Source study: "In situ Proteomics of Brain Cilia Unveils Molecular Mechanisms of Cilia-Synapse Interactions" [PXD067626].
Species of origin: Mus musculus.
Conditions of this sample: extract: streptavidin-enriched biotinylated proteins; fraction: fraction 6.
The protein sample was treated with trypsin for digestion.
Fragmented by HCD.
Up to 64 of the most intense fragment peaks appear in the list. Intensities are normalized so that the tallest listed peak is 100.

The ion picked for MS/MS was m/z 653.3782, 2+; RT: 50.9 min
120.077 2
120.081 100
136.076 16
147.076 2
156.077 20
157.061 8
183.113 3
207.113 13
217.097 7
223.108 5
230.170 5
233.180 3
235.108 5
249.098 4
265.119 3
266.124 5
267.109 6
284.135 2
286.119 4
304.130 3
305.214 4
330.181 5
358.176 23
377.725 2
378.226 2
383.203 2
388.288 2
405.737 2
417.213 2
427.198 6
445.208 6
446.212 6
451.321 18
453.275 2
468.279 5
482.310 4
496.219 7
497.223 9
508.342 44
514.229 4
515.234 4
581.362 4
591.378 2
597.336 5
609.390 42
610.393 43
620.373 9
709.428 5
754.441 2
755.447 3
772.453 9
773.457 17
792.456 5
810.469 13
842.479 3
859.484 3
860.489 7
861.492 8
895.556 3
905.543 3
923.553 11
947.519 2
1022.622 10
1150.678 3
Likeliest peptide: [+304.2071]-YLQTIVQH
Confidence: 99%
Mods: a TMTpro tag on the N-terminus | Chemical formula: C54[13C]7H97N13[15N]2O16 | Precursor error: +0.4 ppm | Matched intensity: 20% | Bond coverage: 7 of 7 | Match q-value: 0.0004 | From protein: Ral GTPase-activating protein subunit alpha-1 (Ralgapa1, Q6GYP7) | Residues: 1999-2006 | Species: Mus musculus | Termini: one end was not made by the enzyme | Order not shown by the fragments: none
Interpreted peaks: [(156.077, "y_1"), (284.135, "y_2"), (383.203, "y_3"), (597.336, "y_5"), (468.279, "b_1"), (581.362, "b_2"), (810.469, "b_4"), (923.553, "b_5"), (1022.622, "b_6"), (1150.678, "b_7"), (266.124, "y_2-H2O"), (267.109, "y_2-NH3"), (792.456, "b_4-H2O"), (905.543, "b_5-H2O"), (895.556, "a_5"), (136.076, "Imm-Y"), (305.214, "cleaved tag")]